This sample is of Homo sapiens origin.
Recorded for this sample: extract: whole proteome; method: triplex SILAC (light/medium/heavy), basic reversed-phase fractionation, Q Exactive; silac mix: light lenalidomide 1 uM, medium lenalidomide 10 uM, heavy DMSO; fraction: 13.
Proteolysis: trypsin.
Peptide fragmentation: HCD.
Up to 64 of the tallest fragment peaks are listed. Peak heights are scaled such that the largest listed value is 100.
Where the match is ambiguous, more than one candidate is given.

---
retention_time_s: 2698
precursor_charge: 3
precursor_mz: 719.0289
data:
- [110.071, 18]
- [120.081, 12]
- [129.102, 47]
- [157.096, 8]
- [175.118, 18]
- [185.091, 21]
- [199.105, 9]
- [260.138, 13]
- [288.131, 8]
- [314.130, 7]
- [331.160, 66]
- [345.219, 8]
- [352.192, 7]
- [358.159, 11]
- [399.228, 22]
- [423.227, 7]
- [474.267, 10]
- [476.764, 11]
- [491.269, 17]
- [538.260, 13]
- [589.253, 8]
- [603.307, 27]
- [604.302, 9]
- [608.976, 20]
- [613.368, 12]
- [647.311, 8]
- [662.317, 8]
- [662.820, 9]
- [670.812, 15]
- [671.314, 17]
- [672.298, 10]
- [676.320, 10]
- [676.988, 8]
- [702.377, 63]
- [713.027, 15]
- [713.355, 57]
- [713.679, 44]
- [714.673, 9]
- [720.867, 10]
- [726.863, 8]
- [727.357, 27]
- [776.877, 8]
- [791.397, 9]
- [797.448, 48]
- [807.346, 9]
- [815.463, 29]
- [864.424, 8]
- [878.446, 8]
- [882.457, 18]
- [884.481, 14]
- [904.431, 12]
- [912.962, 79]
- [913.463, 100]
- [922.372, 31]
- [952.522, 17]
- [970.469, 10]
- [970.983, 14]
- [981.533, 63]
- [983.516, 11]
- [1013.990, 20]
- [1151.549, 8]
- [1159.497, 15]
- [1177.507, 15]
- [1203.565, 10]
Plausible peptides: {"KSDPFQKEQDHLVEEVAR": "very strong, 99%"}
Calculated mass: 2154.0705 Da
Matched intensity: 61%
Backbone bonds with an ion: 13 of 17
Taxon: Homo sapiens
Neutral mass: 2154.065 Da
Stretches of unproven order: F5-Q6, E8-D10, V16-A17
Annotated peaks: 913.463 = y15(2+)+i, 912.962 = y15(2+), 331.160 = b3, 702.377 = y6, 713.355 = precursor-17(3+), 797.448 = y7-18, 815.463 = y7, 603.307 = y5, 727.357 = b12(2+), 399.228 = y7-18(2+), 1013.990 = y17(2+), 608.976 = y15(3+), 175.118 = y1, 110.071 = imm. H, 952.522 = y8, 671.314 = b11(2+)+i, 713.027 = precursor-18(3+), 670.812 = b11(2+), 120.081 = imm. F, 358.159 = VEE internal, 476.764 = y8(2+), 970.469 = y16(2+), 474.267 = y4, 1203.565 = b10, 662.820 = y11(2+), 199.105 = b2-17, 776.877 = b13(2+), 726.863 = y12(2+), 864.424 = y14(2+), 345.219 = y3, 314.130 = b3-17